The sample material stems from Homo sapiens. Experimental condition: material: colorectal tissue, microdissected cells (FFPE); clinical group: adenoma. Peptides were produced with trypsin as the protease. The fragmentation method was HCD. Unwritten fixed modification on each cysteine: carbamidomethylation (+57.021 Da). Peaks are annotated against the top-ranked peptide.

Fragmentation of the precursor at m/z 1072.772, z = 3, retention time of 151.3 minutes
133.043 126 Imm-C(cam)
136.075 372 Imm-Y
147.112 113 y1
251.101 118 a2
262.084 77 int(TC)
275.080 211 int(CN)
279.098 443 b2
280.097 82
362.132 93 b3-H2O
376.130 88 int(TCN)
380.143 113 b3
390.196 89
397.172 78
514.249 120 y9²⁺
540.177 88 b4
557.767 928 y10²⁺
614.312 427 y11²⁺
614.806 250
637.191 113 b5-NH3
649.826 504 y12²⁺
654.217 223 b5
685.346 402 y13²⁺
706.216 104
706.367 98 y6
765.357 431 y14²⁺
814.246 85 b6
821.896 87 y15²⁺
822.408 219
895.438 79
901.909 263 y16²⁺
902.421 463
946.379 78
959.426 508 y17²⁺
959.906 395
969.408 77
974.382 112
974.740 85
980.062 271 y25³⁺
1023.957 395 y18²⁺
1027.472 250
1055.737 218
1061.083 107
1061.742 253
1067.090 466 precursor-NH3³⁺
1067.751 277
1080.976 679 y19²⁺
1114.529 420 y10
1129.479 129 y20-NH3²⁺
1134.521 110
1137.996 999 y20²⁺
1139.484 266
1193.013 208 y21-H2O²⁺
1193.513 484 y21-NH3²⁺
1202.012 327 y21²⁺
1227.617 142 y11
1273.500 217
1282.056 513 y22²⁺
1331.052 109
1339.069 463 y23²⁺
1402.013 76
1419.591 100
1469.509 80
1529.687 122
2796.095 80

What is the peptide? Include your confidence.
- YDTCNCQNNEDCLCAALSSYARACTAK [99%]